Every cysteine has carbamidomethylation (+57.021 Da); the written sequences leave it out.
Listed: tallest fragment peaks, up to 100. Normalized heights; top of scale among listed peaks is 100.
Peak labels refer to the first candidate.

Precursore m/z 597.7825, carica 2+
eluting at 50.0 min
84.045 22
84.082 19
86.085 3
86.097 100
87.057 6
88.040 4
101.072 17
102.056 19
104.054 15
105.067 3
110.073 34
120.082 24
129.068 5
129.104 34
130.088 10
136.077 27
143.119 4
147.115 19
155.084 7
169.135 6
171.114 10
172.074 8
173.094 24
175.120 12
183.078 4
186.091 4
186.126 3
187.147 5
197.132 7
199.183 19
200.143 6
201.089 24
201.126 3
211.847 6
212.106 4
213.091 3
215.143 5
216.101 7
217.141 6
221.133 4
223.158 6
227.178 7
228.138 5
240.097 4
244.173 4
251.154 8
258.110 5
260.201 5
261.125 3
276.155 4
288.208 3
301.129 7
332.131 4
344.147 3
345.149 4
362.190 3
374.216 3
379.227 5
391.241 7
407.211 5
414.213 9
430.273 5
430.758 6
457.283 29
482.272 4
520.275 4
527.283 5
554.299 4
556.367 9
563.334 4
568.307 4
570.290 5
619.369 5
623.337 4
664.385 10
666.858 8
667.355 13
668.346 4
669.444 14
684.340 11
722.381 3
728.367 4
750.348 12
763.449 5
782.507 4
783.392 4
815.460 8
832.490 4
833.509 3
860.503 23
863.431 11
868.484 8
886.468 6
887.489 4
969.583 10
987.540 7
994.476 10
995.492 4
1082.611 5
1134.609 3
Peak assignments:
mz,ion
147.115,y1+ +K
276.155,y2+ +E
520.275,y4+ +LM
750.348,y6+ +DD
863.431,y7+ +L
994.476,y8+ +M
201.089,b2+ +AE
332.131,b3+ +M
129.104,y1-H2O+
130.088,y1-NH3+
183.078,b2-H2O+
173.094,a2+
344.147,int(LDD)
84.045,immonium E-H2O
84.082,immonium K-NH3
86.097,immonium L/I
88.040,immonium D
102.056,immonium E
104.054,immonium M
Top candidate: AEMLDDLMEK
Conf.: 75%
Lower-ranked matches: something else [25%]

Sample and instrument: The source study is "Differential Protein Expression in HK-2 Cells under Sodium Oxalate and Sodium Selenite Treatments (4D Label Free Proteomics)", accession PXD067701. Sample from Homo sapiens. Sample details: strain: HK-2; material: cells. Enzyme: trypsin. For these measurements the instrument was Q Exactive and fragmentation was done by HCD.